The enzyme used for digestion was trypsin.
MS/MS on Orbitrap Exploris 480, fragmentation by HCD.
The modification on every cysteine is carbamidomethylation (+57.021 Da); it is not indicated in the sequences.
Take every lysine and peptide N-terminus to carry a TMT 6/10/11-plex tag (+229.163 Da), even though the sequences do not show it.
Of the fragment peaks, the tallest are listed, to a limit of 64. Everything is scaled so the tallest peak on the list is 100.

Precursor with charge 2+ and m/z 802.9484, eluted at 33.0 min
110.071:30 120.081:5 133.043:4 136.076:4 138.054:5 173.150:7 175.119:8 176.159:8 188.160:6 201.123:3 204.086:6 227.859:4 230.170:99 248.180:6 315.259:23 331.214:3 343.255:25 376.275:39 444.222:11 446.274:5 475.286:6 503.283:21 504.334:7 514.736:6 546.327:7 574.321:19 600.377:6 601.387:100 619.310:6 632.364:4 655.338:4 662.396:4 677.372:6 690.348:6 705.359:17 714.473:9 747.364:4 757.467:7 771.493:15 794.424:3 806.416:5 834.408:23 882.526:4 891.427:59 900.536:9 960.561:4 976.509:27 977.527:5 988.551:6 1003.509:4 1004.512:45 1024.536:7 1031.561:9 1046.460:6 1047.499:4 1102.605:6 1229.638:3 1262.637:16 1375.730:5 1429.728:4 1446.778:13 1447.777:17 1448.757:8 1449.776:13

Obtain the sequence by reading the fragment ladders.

The uncharged mass of the precursor at m/z 802.9484 (2+) is 1603.882 Da.

y-ion ladder, read starting at the C-terminus, from H2O plus a proton (19.018):
y1 376.275: +357.257 = K(+229.16)
y2 504.334: +128.059 = Q
y3 601.387: +97.053 = P
y4 714.473: +113.086 = L/I
y5 771.493: +57.020 = G
y6 900.536: +129.043 = E
y8 1102.605: +202.069 = a mass that would fit A + M, or D + S
y9 1262.637: +160.032 = C(+57.02)
How far from the last y ion to MH+? 342.25 = L/I with the terminal +229.16

The b series goes from the N-terminus, and its starting value is a proton (1.007):
b1 343.255: +342.248 = L/I with the terminal +229.16
b2 503.283: +160.028 = C(+57.02)
b3 574.321: +71.038 = A
b4 705.359: +131.038 = M
b5 834.408: +129.049 = E
b6 891.427: +57.019 = G
b7 1004.512: +113.085 = L/I
b9 1229.638: +225.126 = a mass that would fit P + Q
What remains between the final b ion and the whole peptide (MH+, less water)? 357.24 = K(+229.16)

It matches ICAMEGLPQK, which is 1603.883 Da by calculation. The ladders do not distinguish L from I.

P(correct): 99%
Annotated peaks:
133.04,imm. C(cam)
230.17,whole tag
315.26,a1
343.26,b1
376.28,y1
475.29,a2
503.28,b2
504.33,y2
546.33,a3
574.32,b3
601.39,y3
677.37,a4
705.36,b4
714.47,y4
771.49,y5
794.42,precursor-NH3++
806.42,a5
834.41,b5
882.53,y6-H2O
891.43,b6
900.54,y6
976.51,a7
1004.51,b7
1102.61,y8
1229.64,b9
1262.64,y9